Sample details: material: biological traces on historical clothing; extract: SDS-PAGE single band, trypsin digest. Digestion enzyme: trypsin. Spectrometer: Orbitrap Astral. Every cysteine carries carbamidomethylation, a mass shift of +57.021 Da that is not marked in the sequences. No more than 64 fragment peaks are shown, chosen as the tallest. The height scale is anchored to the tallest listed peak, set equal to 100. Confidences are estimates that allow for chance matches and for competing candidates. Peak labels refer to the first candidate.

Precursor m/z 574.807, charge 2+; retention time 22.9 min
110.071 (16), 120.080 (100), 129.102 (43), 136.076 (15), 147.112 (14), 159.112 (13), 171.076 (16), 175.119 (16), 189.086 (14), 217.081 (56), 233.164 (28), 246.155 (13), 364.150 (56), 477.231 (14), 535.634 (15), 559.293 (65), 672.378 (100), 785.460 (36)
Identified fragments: 120.080 imm F, 175.119 y1, 189.086 a2, 217.081 b2, 246.155 y2, 364.150 b3, 477.231 b4, 559.293 y5, 672.378 y6, 785.460 y7
Best match: TDFILNAQAR 0.99
Mods: none
Monoisotopic mass: 1147.5986 Da
Cleavages seen: 6 of 9
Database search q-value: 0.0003
Neutral mass: 1147.599 Da